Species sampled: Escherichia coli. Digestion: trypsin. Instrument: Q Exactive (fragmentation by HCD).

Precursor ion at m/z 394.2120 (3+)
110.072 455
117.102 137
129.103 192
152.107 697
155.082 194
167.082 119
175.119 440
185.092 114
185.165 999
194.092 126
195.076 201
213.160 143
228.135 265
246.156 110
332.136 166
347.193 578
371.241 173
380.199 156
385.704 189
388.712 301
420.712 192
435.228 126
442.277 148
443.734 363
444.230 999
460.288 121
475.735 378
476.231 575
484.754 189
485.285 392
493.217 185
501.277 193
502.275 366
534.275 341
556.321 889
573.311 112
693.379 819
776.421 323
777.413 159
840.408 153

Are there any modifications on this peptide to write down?
Yes - oxidation on M4 and crotonylation on K8.

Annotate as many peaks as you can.
110.07 is imm(H), 175.12 is y(1), 185.17 is a(2), 213.16 is b(2), 228.14 is int VQ, 347.19 is y(5)++, 371.24 is y(2), 388.71 is y(6)-CH4SO++, 420.71 is y(6)++, 476.23 is y(7)-NH3++, 485.29 is y(3), 502.28 is y(8)-CH4SO++, 534.28 is y(8)++, 556.32 is y(4), 693.38 is y(5), 776.42 is y(6)-CH4SO, 840.41 is y(6)

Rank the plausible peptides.
IVQM(ox)HANK(cr)R [0.99]

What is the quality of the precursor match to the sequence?
The expected m/z is 394.2134, making the error -3.5 ppm.

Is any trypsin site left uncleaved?
Count: 0.

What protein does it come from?
Elongation factor G (fusA, P0A6N0), residues 363 to 371.